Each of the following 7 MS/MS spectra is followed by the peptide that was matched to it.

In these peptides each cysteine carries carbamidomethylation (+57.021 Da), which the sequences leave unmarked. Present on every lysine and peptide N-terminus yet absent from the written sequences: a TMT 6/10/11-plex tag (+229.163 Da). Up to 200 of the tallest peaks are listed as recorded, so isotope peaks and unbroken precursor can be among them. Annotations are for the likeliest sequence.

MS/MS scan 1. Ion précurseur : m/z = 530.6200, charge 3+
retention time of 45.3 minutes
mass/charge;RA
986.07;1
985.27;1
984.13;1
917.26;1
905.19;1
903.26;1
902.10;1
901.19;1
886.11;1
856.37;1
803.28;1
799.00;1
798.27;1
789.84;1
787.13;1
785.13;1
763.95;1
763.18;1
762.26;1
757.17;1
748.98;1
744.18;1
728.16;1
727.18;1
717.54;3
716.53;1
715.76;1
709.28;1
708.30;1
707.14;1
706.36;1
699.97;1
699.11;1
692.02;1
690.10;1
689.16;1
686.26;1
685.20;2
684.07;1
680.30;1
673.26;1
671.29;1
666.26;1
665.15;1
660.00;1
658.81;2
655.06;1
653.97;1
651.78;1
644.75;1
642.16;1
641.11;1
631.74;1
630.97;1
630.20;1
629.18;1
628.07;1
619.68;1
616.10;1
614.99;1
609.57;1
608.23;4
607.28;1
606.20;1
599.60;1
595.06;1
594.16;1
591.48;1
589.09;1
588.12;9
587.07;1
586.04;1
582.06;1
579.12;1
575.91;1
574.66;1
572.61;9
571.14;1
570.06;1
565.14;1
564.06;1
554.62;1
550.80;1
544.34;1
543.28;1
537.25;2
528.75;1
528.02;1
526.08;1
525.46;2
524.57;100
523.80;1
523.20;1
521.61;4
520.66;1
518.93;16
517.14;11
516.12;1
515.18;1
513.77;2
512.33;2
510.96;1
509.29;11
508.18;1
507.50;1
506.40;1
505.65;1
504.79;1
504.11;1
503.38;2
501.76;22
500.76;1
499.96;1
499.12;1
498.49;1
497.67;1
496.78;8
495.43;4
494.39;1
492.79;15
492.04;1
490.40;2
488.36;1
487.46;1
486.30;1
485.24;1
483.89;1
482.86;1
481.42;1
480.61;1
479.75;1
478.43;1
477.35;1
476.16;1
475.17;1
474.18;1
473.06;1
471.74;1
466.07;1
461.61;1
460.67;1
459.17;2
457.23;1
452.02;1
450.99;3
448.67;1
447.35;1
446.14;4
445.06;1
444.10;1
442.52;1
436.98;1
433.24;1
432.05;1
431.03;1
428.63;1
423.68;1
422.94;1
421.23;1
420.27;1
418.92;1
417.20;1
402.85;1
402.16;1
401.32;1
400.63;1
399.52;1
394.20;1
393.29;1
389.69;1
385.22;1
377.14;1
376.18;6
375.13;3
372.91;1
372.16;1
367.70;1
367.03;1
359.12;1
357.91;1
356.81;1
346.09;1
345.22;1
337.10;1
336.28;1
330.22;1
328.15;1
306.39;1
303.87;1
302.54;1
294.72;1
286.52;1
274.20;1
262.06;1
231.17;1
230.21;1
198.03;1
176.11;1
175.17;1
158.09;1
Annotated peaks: y3 +TVR (375.13), y4 +A (446.14), y5 +A (517.14), y6 +A (588.12), b7²⁺ (501.76), b9²⁺ +AA (572.61), b10²⁺ +A (608.23), b11²⁺ +T (658.81), b7-H2O²⁺ (492.79), precursor-H2O³⁺ (524.57), y6+i (589.09)
Assignment: DNITNNTAAATVR (confident, 99%)

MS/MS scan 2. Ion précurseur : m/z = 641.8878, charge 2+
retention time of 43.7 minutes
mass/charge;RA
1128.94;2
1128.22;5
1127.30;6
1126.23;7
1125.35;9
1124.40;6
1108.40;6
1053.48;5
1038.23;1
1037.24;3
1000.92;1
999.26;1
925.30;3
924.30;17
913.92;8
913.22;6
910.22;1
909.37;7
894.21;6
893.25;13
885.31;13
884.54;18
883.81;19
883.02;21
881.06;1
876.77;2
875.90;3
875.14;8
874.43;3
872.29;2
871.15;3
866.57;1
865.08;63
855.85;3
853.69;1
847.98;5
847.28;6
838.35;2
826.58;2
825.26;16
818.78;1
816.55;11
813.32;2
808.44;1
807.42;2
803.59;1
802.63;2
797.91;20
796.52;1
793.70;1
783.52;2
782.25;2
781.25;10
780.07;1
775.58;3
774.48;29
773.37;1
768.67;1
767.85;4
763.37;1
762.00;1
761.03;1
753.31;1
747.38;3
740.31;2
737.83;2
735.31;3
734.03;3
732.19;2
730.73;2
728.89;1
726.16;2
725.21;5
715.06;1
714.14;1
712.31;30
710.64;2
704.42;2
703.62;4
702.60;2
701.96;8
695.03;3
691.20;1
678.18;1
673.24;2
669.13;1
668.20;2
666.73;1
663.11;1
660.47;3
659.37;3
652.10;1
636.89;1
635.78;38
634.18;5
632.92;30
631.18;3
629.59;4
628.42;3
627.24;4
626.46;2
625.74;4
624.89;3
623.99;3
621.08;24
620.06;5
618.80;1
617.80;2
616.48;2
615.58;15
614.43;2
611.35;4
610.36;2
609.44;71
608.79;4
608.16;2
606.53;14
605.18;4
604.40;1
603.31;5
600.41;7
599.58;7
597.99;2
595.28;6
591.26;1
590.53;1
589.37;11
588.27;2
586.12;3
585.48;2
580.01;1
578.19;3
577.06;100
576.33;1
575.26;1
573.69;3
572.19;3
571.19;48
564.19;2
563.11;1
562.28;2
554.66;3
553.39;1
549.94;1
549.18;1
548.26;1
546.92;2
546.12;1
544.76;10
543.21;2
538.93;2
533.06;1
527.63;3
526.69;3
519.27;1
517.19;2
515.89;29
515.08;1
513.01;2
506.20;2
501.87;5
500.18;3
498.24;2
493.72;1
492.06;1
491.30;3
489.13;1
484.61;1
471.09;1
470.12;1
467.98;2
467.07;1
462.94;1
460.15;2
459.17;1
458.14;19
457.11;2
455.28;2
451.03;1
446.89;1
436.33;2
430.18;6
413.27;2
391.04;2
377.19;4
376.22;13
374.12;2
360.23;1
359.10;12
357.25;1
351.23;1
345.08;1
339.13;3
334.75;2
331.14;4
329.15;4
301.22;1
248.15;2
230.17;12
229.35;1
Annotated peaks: y6 (712.31), y7 +L (825.26), y8 +V (924.30), b1 +E (359.10), b2 +V (458.14), b3 +L (571.19), b4 +P (668.20), b5 +I (781.25), b6 +Q (909.37), b8 +QA (1108.40), a1 (331.14), a2 (430.18), a3 (543.21), precursor-H2O²⁺ (632.92), b1+i (360.23), b2+i (459.17), b3+i (572.19), b4+i (669.13), b5+i (782.25), b6+i (910.22), y8+i (925.30)
Assignment: EVLPIQQAR (confident, 99%)

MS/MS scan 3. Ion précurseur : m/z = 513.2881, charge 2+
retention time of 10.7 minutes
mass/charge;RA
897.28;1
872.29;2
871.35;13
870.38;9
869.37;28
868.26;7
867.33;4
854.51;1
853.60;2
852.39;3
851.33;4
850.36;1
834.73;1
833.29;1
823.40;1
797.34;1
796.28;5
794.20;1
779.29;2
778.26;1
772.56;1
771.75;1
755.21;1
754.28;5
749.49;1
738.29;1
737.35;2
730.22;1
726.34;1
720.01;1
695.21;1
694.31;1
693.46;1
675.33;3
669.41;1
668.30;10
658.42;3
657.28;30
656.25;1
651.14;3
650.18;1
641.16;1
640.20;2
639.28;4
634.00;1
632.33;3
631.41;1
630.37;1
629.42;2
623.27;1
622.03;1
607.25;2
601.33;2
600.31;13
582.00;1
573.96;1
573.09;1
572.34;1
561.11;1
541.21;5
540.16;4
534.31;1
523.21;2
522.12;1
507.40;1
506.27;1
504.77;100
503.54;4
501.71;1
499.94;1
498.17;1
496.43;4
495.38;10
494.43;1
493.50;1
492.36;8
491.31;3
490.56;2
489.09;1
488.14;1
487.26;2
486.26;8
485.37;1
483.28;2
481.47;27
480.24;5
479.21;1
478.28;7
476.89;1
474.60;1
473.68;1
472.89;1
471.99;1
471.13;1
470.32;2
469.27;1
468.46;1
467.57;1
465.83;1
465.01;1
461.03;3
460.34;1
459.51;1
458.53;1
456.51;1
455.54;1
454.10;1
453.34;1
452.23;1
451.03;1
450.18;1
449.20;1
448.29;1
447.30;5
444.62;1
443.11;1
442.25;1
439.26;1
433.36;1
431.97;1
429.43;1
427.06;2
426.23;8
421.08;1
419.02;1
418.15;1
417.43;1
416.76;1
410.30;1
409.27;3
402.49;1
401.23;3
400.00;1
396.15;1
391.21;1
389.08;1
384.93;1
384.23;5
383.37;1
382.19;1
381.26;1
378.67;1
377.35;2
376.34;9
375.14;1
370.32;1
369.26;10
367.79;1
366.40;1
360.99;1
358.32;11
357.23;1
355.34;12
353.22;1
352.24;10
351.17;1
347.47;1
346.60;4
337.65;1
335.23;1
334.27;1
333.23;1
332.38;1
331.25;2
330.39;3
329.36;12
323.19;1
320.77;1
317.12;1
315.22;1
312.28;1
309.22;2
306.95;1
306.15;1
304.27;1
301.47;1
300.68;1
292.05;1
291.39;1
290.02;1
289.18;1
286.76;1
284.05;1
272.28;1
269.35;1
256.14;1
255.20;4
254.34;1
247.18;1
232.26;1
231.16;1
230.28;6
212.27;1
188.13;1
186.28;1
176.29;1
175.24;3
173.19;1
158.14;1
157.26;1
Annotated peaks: y1 +R (175.24), y3 +PP (369.26), y4 +G (426.23), y6 +QN (668.30), b1 +Q (358.32), b2 +Q (486.26), b3 +N (600.31), b4 +G (657.28), y2-NH3 (255.20), y3-NH3 (352.24), y4-NH3 (409.27), y5-NH3 (523.21), b4-H2O (639.28), y3-NH3+i (353.22), y3+i (370.32), y4-NH3+i (410.30), y4+i (427.06), b2+i (487.26), b3+i (601.33), b4-H2O+i (640.20), b4+i (658.42), y6+i (669.41)
Assignment: QQNGPPR (confident, 99%)

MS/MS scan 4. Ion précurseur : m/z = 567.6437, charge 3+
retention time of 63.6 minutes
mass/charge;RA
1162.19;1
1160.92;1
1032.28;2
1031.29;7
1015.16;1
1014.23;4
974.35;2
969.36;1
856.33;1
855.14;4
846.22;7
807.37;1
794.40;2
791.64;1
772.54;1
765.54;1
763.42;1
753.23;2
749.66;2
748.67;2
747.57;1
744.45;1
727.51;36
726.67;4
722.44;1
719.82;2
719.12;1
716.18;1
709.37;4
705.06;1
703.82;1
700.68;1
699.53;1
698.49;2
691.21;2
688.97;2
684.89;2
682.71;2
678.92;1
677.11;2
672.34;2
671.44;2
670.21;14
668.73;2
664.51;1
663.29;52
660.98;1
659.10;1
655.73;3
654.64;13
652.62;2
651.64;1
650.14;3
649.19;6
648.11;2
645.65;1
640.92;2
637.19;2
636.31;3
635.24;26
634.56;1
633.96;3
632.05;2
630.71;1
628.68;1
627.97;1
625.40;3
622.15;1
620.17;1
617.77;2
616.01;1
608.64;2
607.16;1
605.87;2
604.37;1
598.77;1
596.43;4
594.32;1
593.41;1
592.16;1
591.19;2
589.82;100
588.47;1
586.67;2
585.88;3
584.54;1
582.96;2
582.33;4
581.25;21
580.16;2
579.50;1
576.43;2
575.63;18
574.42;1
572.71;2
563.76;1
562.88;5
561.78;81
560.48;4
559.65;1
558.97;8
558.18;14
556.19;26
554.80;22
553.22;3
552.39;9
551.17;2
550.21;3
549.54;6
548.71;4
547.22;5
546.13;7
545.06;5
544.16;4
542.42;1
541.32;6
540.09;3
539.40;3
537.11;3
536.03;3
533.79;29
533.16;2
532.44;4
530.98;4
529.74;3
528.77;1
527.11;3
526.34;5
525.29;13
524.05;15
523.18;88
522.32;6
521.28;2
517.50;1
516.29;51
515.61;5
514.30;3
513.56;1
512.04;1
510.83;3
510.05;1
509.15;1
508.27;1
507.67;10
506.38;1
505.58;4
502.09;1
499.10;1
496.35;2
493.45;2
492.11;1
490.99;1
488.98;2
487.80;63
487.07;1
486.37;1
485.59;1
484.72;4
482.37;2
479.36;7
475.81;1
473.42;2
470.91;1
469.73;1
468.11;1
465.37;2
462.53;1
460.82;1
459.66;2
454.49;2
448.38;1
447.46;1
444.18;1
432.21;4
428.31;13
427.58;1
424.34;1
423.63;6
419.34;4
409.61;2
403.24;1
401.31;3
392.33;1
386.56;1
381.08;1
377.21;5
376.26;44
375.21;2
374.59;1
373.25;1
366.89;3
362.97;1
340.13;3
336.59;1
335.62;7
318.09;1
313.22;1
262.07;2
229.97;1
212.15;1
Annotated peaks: y1 +K (376.26), y2 +F (523.18), y3 +F (670.21), y4 +G (727.51), y5²⁺ +Q (428.31), y7²⁺ +PN (533.79), b3 +SGF (521.28), b4 +N (635.24), b6 +PN (846.22), b7²⁺ +Q (487.80), b8 +G (1031.29), b8²⁺ (516.29), b9²⁺ +F (589.82), b10²⁺ +F (663.29), b8-H2O²⁺ or b8-NH3²⁺ (507.67), b9-H2O²⁺ or b9-NH3²⁺ (581.25), b10-H2O²⁺ or b10-NH3²⁺ (654.64), precursor-H2O³⁺ (561.78), y1+i (377.21), y2+i (524.05), b4+i (636.31), b8+i (1032.28)
Assignment: SGFNPNQGFFK (confident, 99%)

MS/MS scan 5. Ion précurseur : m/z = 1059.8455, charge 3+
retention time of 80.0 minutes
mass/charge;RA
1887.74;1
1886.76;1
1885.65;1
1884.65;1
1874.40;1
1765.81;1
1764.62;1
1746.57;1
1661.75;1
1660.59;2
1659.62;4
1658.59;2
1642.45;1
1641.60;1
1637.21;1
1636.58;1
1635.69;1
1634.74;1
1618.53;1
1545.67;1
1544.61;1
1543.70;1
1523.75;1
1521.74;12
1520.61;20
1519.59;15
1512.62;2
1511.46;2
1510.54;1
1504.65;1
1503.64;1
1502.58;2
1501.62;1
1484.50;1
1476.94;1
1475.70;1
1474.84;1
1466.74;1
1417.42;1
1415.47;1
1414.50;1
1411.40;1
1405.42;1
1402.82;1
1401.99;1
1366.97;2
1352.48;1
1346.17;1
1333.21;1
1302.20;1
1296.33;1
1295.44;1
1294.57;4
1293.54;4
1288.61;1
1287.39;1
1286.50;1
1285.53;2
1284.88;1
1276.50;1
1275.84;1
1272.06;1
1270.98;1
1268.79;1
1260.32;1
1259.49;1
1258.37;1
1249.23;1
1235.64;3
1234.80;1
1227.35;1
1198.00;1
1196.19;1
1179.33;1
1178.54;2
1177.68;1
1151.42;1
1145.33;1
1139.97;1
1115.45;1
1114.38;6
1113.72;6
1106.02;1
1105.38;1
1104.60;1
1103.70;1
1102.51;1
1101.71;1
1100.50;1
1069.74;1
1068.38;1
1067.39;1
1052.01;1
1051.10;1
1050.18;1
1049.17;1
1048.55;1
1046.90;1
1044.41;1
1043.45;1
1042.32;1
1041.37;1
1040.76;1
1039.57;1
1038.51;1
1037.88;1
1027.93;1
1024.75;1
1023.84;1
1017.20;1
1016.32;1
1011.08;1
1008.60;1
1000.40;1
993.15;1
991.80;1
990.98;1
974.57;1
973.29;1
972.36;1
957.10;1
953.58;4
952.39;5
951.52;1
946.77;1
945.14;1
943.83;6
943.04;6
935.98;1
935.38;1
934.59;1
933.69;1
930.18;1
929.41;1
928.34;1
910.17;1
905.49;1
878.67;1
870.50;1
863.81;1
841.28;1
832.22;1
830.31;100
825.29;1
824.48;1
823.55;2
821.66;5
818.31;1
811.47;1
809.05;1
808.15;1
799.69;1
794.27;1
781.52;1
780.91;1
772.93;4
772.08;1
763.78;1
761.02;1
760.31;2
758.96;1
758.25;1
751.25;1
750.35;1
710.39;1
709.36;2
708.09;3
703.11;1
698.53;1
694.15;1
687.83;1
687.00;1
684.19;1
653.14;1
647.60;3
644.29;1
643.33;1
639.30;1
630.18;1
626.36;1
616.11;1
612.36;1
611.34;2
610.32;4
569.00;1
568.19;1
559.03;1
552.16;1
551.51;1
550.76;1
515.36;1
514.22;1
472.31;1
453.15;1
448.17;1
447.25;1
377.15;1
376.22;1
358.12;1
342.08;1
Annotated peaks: y3 +YAK (610.32), y6 +ENV (952.39), y9 +PED (1293.54), y11 +PE (1519.59), b9²⁺ (708.09), b11 +ED (1658.59), b11²⁺ (830.31), b13²⁺ +PE (943.04), b16²⁺ +PED (1113.72), y3+i (611.34)
Assignment: QREPTMQWQEDPEPEDENVYAK (confident, 99%)

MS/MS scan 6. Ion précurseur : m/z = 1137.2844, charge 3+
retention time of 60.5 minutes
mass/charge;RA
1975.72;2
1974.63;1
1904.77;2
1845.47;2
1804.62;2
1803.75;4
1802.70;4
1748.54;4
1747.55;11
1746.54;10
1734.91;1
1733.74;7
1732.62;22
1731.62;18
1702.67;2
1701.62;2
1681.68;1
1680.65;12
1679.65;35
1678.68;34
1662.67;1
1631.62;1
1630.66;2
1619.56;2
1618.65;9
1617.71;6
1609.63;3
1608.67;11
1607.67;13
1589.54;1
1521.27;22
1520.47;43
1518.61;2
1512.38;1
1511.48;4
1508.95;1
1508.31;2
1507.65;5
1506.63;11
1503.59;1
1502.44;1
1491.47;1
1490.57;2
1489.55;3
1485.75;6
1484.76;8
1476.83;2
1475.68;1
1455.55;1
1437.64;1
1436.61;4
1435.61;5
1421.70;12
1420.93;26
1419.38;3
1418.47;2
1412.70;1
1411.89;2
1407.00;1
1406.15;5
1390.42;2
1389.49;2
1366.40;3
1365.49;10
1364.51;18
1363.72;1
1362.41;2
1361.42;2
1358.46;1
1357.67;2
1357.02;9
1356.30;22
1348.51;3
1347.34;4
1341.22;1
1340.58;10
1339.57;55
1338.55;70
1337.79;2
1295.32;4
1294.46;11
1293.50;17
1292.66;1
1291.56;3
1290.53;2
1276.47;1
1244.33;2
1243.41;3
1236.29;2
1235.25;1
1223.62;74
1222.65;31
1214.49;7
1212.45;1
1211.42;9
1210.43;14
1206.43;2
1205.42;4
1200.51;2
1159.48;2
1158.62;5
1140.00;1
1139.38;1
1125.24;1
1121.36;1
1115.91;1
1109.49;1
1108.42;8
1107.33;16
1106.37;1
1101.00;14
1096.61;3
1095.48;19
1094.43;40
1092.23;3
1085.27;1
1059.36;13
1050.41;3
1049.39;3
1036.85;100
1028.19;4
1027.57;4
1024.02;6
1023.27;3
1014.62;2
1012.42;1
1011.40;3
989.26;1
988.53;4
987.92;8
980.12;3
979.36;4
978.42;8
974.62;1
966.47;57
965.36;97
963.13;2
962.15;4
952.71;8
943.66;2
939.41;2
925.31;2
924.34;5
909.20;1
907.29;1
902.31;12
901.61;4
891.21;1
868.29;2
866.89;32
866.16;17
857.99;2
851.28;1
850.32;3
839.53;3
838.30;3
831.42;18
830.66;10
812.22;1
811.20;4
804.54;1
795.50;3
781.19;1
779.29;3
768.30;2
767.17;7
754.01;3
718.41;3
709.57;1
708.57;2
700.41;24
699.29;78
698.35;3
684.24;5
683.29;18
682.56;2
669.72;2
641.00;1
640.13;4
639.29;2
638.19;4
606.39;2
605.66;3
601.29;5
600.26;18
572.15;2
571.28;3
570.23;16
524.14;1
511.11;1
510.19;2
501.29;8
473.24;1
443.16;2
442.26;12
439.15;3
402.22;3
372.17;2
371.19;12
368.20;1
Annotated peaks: y3 +PVR (371.19), y4 +A (442.26), y5 +Q (570.23), y6 +I (683.29), y9 +PGQ (965.36), y10 +E (1094.43), y12 +AQ (1293.50), y13 +A (1364.51), y15 +AA (1506.63), y17 +PQ (1731.62), y17²⁺ (866.89), y18 +A (1802.70), y18²⁺ (902.31), y21²⁺ +PAT (1036.85), y22²⁺ +Q (1101.00), y25²⁺ +SQA (1243.41), y27²⁺ +PQ (1356.30), b2 +TA (402.22), b3 +V (501.29), b4 +V (600.26), b5 +V (699.29), b7 +PQ (924.34), b8 +S (1011.40), b10 +QA (1210.43), b11 +Q (1338.55), b14 +PAT (1607.67), b15 +A (1678.68), b20²⁺ (1059.36), b22²⁺ +AQ (1158.62), b23²⁺ +E (1223.62), b27²⁺ (1420.93), b28²⁺ +Q (1484.76), b29²⁺ +A (1520.47), b31²⁺ +PV (1618.65), y8-H2O (850.32), y11-NH3 (1205.42), y19²⁺ or b17²⁺ (952.71), y3+i (372.17), y4+i (443.16), y5+i (571.28), b4+i (601.29), y6+i (684.24), b5+i (700.41), y8-H2O+i (851.28), b7+i (925.31), y9+i (966.47), b8+i (1012.42), y10+i (1095.48), y11-NH3+i (1206.43), b10+i (1211.42), y12+i (1294.46), b11+i (1339.57), y13+i (1365.49), y15+i (1507.65), b14+i (1608.67), b15+i (1679.65), y17+i (1732.62), y18+i (1803.75)
Assignment: TAVVVPQSQAQPATAPQAAAAQEPGQIQAPVR (confident, 99%)

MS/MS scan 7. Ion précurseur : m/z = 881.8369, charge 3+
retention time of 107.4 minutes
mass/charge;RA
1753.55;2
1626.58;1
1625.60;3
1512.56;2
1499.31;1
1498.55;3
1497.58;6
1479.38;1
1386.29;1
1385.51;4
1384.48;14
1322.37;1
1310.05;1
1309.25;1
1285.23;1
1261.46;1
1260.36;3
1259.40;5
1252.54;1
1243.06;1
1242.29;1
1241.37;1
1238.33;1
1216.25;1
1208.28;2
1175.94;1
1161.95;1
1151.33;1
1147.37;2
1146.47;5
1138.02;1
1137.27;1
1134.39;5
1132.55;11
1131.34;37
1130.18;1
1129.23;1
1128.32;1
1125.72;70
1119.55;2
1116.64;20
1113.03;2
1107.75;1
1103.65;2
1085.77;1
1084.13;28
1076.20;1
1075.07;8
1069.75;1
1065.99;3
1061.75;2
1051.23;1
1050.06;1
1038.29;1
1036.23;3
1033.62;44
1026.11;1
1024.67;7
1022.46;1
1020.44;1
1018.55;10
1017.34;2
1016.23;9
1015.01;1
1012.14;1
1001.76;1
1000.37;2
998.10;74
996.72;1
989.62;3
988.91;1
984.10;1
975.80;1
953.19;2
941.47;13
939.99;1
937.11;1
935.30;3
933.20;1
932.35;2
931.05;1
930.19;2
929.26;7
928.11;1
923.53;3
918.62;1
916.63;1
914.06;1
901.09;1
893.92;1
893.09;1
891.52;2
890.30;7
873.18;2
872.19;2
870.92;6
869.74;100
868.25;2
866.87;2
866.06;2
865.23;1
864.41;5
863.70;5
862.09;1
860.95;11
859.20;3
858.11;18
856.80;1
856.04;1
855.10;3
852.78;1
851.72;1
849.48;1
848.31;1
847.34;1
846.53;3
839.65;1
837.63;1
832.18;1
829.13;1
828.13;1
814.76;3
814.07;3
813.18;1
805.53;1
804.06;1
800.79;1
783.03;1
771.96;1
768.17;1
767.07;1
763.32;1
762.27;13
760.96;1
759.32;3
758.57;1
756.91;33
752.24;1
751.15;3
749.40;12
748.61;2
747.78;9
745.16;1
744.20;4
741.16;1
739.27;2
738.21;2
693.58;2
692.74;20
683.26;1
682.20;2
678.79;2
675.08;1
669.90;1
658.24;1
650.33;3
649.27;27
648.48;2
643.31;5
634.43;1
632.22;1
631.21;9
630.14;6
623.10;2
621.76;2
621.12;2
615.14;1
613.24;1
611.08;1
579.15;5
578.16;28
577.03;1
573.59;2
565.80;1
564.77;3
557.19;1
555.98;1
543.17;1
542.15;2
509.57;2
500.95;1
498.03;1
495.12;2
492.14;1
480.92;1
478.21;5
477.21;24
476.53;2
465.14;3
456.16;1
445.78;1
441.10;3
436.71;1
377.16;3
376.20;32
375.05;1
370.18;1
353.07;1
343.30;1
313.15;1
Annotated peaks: y1 +K (376.20), y2 +T (477.21), y3 +T (578.16), y4 +A (649.27), y5 +L (762.27), y6 +Q (890.30), y7 +Q (1018.55), y8 +Q (1146.47), y9 +L (1259.40), y12²⁺ +PGV (756.91), b5 (759.32), b7 +VA (929.26), b8 +S (1016.23), b9 +D (1131.34), b11²⁺ +PG (643.31), b12 +V (1384.48), b12²⁺ (692.74), b13 +L (1497.58), b13²⁺ (749.40), b14 +Q (1625.60), b16²⁺ +QQ (941.47), b17²⁺ +L (998.10), b18²⁺ +A (1033.62), b19²⁺ +T (1084.13), b20²⁺ +T (1134.39), y4-H2O (631.21), y5-H2O (744.20), y7-H2O (1000.37), y12-H2O²⁺ (747.78), b15-H2O²⁺ (868.25), b19-H2O²⁺ (1075.07), b20-H2O²⁺ (1125.72), y14²⁺ or b6 (858.11), y1+i (377.16), y2+i (478.21), y3+i (579.15), y4-H2O+i (632.22), y4+i (650.33), y5-H2O+i (745.16), y5+i (763.32), b7+i (930.19), b8+i (1017.34), y8+i (1147.37), y9+i (1260.36), b12+i (1385.51), b13+i (1498.55), b14+i (1626.58)
Assignment: LLSDTVASDPGVLQQQLATTK (confident, 99%)

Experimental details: The sample analysed here came from Mus musculus. Lysates acetone precipitated, reduced, alkylated, trypsin digested, TMT labelled and mixed, high pH reversed-phase fractionated into 24 concatenated fractions; nanoLC C18 on Orbitrap Fusion Lumos in SPS-MS3 mode. Enzymatic digestion was performed using trypsin. These are CID spectra. Fragment masses are of low resolution, good to about 0.5 m/z.